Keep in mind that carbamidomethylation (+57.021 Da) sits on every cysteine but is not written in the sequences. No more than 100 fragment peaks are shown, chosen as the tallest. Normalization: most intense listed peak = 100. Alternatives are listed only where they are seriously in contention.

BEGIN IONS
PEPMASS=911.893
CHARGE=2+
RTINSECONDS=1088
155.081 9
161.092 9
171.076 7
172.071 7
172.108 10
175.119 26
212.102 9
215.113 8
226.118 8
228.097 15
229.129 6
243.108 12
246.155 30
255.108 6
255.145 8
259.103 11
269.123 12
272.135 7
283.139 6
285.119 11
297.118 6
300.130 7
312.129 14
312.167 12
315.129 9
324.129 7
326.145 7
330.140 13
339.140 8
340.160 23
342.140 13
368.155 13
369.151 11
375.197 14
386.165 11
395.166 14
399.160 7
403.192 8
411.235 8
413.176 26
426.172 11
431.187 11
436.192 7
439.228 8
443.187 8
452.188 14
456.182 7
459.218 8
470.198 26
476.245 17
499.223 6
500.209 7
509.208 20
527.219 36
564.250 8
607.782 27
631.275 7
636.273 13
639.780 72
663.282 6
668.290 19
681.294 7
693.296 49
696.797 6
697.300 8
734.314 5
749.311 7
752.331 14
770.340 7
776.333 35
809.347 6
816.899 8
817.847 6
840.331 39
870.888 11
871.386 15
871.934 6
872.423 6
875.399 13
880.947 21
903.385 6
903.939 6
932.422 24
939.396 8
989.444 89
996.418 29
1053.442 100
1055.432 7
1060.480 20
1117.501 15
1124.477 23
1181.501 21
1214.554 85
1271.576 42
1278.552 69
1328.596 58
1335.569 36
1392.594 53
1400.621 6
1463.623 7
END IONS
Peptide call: TSGGGAGGPGAGGVM[Oxidation]GCTEAR (confident)
Modifications: oxidation on M15
Chemical formula: C69H115N25O29S2
Calculated monoisotopic mass: 1821.7734 Da
Intensity explained: 78%
Backbone bonds with an ion: 17 of 20
Precursor neutral mass: 1821.771 Da
Residues the ladder does not order: T1-S2
Matched peaks:
155.081	int GP
161.092	a2
171.076	b2-H2O
172.071	int GGG
175.119	y1
212.102	int GGP
226.118	int PGA
228.097	b3-H2O
229.129	y2-NH3
243.108	int GGGA
246.155	y2
259.103	int SGGG
269.123	int GGPG
283.139	int AGGP
285.119	b4-H2O
340.160	int PGAGG
342.140	b5-H2O
375.197	y3
403.192	a6
413.176	b6-H2O
431.187	b6
439.228	int PGAGGV
459.218	y4-NH3
470.198	b7-H2O
476.245	y4
527.219	y10^2
607.782	y13-CH4SO^2
636.273	y5
639.780	y13^2
668.290	y14^2
681.294	b10-H2O
693.296	y6
696.797	y15^2
697.300	y15^2 isotope
752.331	b11-H2O
770.340	b11
776.333	y7-CH4SO
809.347	b12-H2O
817.847	y19^2
840.331	y7
875.399	y8-CH4SO
903.385	precursor-NH3^2
932.422	y9-CH4SO
939.396	y8
989.444	y10-CH4SO
996.418	y9
1053.442	y10
1060.480	y11-CH4SO
1117.501	y12-CH4SO
1124.477	y11
1181.501	y12
1214.554	y13-CH4SO
1271.576	y14-CH4SO
1278.552	y13
1328.596	y15-CH4SO
1335.569	y14
1392.594	y15
1463.623	y16

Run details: Sample species: Homo sapiens. Conditions of this sample: clinical group: histologically normal; time: fetal; material: testis; extract: basic reversed-phase peptide fractionation; method: basic reversed-phase fractionation, LTQ Orbitrap Elite; fraction: 10. Peptides were produced with trypsin as the protease. The technique used to fragment the peptides was HCD.